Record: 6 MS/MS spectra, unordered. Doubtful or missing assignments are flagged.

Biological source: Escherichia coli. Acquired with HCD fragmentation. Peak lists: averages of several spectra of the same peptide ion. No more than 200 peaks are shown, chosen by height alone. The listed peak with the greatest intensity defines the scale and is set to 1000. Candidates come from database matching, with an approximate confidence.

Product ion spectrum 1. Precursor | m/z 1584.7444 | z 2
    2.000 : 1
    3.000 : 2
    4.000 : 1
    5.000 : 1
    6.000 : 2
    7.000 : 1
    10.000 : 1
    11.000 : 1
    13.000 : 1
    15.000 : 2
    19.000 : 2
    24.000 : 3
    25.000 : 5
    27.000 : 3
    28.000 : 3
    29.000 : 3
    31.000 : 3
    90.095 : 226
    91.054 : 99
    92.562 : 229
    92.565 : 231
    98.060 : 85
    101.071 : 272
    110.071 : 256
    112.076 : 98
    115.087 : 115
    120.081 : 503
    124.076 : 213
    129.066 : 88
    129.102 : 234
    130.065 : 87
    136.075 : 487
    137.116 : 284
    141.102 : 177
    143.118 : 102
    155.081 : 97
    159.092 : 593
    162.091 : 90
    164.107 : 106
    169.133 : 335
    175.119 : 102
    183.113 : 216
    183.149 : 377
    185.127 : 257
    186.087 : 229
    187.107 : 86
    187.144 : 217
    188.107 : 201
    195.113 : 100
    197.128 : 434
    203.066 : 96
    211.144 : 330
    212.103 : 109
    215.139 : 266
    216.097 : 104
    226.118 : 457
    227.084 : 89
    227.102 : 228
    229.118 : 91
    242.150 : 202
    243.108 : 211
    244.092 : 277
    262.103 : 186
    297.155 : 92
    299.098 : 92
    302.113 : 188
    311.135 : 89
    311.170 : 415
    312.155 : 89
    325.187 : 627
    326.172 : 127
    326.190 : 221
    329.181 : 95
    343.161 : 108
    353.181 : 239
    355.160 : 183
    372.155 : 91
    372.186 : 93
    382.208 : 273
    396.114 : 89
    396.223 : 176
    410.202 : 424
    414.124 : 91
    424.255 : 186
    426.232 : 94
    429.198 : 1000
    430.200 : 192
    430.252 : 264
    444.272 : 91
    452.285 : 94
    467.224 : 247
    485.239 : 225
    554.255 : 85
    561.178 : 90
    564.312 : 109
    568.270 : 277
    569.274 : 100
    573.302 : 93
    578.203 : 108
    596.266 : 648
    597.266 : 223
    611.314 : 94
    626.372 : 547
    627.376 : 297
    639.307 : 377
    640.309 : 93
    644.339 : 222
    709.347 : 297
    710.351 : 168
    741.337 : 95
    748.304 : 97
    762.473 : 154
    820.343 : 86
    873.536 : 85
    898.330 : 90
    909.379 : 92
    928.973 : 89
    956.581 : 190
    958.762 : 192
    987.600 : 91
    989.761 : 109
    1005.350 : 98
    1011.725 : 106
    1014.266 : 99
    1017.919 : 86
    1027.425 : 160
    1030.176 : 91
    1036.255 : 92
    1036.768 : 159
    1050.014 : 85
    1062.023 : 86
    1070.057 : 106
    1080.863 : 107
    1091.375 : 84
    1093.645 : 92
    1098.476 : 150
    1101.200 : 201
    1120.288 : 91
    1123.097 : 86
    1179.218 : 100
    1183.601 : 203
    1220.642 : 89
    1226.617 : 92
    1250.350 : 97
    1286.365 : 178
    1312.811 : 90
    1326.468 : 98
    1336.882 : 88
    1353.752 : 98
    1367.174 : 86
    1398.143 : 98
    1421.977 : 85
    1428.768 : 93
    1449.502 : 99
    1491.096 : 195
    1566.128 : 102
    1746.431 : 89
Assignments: 262.103: y2 +NE, 578.203: y6, 748.304: y8 +GL, 568.270: b7, 639.307: b8 +A, 244.092: y2-H2O, 561.178: y6-NH3, 311.135: b4-H2O, 115.087: a2, 611.314: a8, 101.071: imm(Q), 569.274: b7 iso1, 640.309: b8 iso1
Top candidate: AAGEAPAAPQVTAEDASASLAELLN[+0.9840]AGLGGSDNE
Conf.: 60%
Not ruled out: something else, 40%

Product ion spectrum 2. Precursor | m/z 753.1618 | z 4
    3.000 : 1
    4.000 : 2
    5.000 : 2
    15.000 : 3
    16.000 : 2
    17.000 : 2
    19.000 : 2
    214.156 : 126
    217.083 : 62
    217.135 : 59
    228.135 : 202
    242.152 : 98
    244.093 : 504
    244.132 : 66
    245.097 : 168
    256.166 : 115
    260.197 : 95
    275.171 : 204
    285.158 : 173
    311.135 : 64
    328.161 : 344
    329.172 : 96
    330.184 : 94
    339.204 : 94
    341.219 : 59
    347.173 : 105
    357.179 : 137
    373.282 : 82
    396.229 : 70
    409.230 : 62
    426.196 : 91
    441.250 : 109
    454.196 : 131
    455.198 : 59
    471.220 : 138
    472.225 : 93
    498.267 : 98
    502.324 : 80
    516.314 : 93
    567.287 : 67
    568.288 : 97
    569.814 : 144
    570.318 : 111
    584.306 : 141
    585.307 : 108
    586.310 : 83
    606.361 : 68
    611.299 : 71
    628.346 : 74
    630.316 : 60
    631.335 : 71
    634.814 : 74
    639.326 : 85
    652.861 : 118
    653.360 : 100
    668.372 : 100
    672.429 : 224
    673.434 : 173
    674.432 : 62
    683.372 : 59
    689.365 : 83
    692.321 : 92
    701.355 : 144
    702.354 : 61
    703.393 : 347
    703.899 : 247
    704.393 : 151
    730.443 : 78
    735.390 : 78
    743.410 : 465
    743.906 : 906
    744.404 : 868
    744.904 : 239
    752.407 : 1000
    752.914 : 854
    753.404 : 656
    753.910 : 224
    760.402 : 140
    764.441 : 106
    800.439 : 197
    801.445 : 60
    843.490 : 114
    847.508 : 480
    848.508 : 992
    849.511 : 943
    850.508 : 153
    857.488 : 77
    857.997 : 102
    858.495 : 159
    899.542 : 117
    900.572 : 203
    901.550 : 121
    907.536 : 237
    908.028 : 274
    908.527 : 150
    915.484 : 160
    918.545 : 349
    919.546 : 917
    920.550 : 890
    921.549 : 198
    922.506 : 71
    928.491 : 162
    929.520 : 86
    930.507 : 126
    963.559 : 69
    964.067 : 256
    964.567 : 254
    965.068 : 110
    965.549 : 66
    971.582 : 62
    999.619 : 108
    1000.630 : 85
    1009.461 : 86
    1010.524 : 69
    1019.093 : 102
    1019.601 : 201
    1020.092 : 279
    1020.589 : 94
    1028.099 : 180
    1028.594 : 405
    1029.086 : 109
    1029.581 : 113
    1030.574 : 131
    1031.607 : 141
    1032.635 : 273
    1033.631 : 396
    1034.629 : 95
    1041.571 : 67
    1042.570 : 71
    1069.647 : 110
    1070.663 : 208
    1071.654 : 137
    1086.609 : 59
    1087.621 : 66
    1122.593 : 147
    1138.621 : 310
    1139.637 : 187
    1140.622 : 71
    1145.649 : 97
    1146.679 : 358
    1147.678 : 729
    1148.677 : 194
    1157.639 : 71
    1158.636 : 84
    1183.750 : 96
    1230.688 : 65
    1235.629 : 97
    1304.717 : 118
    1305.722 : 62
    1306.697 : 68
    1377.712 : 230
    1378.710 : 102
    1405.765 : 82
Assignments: 630.316: y6, 701.355: y7 +A, 800.439: y8 +V, 928.491: y9 +Q, 1041.571: y10 +I, 1138.621: y11 +P, 569.814: y11++, 1405.765: y14 +PGL, 703.393: y14++, 1377.712: y26++, 689.365: y26++++, 256.166: b3 +AAI, 918.545: b9, 1019.601: b10 +T, 922.506: y18-H2O++, 570.318: y11++ iso1, 702.354: y7 iso1, 703.899: y14++ iso1, 704.393: y14++ iso2, 801.445: y8 iso1, 1020.589: b10 iso1, 1042.570: y10 iso1, 1139.637: y11 iso1, 1140.622: y11 iso2
Top candidate: AAIIN[+0.9840]ALHLTEDDILPGLPIQVATTGHSK
Conf.: 90%
Not ruled out: n/a
Explained intensity: 13%
From protein: Uncharacterized isomerase YddE (yddE, P37757)

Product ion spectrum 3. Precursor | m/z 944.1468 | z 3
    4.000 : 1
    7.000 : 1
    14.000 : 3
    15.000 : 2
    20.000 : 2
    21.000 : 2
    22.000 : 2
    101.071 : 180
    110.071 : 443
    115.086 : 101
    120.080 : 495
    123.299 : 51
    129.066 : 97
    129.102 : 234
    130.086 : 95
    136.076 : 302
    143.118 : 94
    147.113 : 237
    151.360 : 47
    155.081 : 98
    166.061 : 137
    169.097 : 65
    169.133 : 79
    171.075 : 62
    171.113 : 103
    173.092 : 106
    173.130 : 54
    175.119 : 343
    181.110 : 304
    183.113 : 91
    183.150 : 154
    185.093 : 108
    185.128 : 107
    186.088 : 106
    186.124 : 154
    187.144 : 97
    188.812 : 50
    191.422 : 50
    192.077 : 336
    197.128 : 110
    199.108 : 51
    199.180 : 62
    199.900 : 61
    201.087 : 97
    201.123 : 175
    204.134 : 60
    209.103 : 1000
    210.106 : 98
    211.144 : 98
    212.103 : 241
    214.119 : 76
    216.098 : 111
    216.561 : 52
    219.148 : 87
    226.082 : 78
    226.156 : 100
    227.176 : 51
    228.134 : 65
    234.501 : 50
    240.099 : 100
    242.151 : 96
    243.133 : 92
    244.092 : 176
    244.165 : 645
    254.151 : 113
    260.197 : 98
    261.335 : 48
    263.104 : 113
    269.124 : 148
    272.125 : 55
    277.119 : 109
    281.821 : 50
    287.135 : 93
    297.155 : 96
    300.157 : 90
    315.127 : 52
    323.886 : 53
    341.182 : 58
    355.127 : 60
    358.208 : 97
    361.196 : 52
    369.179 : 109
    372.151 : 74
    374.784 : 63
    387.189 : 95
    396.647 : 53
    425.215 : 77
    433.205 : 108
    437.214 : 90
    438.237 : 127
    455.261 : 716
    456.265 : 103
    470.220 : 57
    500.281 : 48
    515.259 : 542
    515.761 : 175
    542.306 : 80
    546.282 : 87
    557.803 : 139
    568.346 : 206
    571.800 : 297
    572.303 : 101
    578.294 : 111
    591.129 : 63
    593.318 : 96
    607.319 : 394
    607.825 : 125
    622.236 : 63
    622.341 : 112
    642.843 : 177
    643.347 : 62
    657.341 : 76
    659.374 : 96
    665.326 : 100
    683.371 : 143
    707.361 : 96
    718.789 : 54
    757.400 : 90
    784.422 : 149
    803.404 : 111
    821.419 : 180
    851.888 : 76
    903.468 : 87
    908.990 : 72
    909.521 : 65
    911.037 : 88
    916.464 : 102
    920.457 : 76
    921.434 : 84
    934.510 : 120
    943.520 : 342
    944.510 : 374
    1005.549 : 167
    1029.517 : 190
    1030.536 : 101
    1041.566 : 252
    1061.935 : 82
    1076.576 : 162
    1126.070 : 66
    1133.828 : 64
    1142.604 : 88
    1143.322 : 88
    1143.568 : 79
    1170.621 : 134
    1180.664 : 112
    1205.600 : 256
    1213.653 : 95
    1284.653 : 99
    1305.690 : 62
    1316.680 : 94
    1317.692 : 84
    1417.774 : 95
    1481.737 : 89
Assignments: 147.113: y1 +K, 244.165: y2 +P, 920.457: y26+++, 209.103: b2 +AH, 657.341: b6, 437.214: b8++ +ES, 1029.517: b10 +VG, 515.259: b10++, 1142.604: b11 +L, 571.800: b11++, 607.319: b12++ +A, 642.843: b13++ +A, 707.361: b14++ +E, 129.102: y1-H2O, 130.086: y1-NH3, 226.156: y2-H2O, 341.182: y3-H2O, 438.237: y4-H2O, 821.419: b16-H2O++, 181.110: a2, 242.151: int. GLA, 272.125: int. AAE, 300.157: int. AEV, 387.189: int. EGSI, 433.205: int. VFEG, 578.294: int. PTLHE, 665.326: int. PTLHES, 110.071: imm(H), 120.080: imm(F), 210.106: b2 iso1, 515.761: b10++ iso1, 572.303: b11++ iso1, 607.825: b12++ iso1, 643.347: b13++ iso1, 1030.536: b10 iso1
Top candidate: AHPTLHESVGLAAEVFEGSITDLPN[+0.9840]PK
Conf.: 90%
Not ruled out: n/a
Explained intensity: 37%
From protein: Dihydrolipoyl dehydrogenase (lpdA, P0A9P0)

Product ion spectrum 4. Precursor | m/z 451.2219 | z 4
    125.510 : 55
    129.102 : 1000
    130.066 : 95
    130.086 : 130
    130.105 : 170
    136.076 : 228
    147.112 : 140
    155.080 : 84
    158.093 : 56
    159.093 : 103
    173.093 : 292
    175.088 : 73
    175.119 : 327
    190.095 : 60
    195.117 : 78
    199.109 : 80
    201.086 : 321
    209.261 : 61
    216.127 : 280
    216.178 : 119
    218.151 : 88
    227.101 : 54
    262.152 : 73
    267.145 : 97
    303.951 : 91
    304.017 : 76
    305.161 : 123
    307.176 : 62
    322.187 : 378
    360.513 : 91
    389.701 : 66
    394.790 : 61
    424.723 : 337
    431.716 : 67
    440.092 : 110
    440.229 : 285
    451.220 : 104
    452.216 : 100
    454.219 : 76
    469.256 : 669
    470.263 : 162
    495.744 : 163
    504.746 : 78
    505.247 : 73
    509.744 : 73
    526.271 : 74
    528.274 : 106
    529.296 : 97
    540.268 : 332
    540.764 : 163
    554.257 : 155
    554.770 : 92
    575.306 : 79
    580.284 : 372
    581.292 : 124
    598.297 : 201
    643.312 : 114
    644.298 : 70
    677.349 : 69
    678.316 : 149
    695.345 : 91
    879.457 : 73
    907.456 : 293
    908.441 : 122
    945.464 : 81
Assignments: 175.119: y1 +R, 322.187: y2 +F, 469.256: y3 +F, 598.297: y4 +E, 695.345: y5 +P, 201.086: b2 +AE, 554.257: b9++, 158.093: y1-NH3, 305.161: y2-NH3, 580.284: y4-H2O, 677.349: y5-H2O, 678.316: y5-NH3, 173.093: a2, 451.220: p++++, 136.076: imm(Y), 159.093: imm(W), 470.263: y3 iso1, 581.292: y4-H2O iso1
Top candidate: AETKDGRWYPEFFR
Conf.: 90%
Not ruled out: n/a
Explained intensity: 39%
From protein: NADH-quinone oxidoreductase subunit I (nuoI, P0AFD6)

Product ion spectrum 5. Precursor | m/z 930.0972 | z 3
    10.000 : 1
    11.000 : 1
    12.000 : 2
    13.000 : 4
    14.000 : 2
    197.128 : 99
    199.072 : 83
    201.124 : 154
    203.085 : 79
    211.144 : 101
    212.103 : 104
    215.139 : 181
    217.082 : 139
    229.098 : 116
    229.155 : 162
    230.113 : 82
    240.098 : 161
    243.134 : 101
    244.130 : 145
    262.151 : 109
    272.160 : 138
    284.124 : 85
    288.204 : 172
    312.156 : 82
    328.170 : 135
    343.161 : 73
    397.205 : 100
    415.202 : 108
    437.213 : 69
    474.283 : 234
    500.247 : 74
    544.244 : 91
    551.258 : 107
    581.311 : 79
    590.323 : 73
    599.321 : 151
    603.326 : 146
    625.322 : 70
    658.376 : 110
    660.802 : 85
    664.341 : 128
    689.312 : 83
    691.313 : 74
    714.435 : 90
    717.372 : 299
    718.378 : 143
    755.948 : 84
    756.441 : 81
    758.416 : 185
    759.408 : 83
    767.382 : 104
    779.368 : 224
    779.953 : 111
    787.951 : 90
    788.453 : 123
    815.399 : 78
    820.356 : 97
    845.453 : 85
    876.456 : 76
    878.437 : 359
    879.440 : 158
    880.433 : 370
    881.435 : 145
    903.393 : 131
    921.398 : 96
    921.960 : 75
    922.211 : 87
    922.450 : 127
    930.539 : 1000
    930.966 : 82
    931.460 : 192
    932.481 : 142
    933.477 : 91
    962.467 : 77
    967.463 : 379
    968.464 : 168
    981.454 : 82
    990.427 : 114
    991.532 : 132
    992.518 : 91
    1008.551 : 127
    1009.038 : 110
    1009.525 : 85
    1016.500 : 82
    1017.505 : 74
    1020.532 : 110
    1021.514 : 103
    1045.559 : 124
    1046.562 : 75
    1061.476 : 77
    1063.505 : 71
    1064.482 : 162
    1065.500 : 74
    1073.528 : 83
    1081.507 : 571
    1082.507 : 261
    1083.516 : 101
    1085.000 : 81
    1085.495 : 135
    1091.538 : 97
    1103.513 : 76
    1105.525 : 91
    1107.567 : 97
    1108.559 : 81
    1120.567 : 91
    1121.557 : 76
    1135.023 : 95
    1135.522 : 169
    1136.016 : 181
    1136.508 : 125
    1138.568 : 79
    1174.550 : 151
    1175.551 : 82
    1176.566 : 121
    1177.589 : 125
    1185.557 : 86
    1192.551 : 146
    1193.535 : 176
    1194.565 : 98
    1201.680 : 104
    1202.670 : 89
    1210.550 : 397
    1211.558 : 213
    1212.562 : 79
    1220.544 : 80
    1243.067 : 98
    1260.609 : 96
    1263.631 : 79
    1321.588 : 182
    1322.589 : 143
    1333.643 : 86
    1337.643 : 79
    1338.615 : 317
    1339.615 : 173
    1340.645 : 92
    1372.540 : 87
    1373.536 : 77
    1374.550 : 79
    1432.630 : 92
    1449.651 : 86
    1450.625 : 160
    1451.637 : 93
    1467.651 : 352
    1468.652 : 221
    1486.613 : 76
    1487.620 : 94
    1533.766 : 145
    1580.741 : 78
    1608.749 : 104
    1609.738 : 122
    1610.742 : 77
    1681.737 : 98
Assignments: 288.204: y2 +LR, 474.283: y3 +W, 603.326: y4 +E, 717.372: y5 +N, 880.433: y6 +Y, 967.463: y7 +S, 1081.507: y8 +N, 1210.550: y9 +E, 1338.615: y10 +Q, 1467.651: y11 +E, 1580.741: y12 +I, 272.160: b3 +ALS, 1063.505: y8-H2O, 1064.482: y8-NH3, 1192.551: y9-H2O, 1193.535: y9-NH3, 660.802: y10-H2O++, 1449.651: y11-H2O, 718.378: y5 iso1, 881.435: y6 iso1, 968.464: y7 iso1, 1065.500: y8-NH3 iso1, 1082.507: y8 iso1, 1083.516: y8 iso2, 1211.558: y9 iso1, 1212.562: y9 iso2, 1339.615: y10 iso1, 1468.652: y11 iso1
Top candidate: ALSPM[+15.9949]VSEFETIEQENSYNEWLR
Conf.: 99%
Not ruled out: n/a
Explained intensity: 30%

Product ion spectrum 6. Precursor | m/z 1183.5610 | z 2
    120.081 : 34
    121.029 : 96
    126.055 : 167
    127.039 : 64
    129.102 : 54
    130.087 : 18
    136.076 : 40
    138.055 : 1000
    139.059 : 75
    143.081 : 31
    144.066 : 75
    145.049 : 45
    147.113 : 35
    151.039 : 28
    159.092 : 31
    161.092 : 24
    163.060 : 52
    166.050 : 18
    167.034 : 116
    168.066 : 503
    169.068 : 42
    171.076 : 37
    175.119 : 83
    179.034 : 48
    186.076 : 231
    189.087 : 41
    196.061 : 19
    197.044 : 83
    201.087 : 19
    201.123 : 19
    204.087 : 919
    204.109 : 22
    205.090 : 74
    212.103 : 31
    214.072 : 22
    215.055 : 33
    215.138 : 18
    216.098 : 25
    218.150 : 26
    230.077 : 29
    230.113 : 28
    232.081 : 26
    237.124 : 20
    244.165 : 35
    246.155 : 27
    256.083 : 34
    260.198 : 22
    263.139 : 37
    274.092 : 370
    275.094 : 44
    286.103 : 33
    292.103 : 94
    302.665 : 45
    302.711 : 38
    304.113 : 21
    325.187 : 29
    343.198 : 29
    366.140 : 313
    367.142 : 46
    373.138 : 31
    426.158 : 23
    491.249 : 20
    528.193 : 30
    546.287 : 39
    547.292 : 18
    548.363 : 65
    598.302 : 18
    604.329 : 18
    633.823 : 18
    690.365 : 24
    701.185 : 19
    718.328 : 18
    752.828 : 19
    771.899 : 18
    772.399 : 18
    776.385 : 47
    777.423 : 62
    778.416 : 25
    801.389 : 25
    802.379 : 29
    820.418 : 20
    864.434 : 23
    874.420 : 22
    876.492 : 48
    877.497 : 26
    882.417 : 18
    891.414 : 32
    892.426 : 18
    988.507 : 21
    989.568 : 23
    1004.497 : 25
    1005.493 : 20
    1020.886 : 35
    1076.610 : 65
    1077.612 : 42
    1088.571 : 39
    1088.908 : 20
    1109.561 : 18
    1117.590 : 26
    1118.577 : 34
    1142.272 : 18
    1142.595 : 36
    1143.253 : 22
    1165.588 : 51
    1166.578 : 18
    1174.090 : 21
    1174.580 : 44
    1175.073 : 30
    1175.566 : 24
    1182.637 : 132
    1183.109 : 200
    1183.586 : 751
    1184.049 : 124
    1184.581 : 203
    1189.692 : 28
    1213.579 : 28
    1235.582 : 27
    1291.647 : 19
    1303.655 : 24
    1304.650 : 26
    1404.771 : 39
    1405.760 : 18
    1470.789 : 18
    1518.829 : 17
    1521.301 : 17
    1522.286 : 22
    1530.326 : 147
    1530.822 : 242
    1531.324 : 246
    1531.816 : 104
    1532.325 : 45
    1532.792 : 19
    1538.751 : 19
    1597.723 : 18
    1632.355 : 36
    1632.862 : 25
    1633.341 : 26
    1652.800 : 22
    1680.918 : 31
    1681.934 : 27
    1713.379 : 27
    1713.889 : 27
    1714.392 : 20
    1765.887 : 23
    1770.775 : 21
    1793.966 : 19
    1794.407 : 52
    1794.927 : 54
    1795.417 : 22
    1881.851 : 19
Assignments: 175.119: y1 +R, 246.155: y2 +A, 776.385: y7, 891.414: y8 +D, 1004.497: y9 +L, 1117.590: y10 +L, 1303.655: y11 +W, 1652.800: y14 +N[+0.9840]SF, 1765.887: y15 +L, 143.081: b2 +AA, 373.138: b4 +N[+0.9840]D, 988.507: y17-H2O++, 230.113: a3, 120.081: imm(F), 159.092: imm(W), 892.426: y8 iso1, 1005.493: y9 iso1, 1118.577: y10 iso1, 1304.650: y11 iso1
Top candidate: AAN[+0.9840]DDLLN[+0.9840]SFWLLDSEKGEAR
Conf.: 90%
Not ruled out: n/a
Explained intensity: 6%
From protein: Autonomous glycyl radical cofactor (grcA, P68066)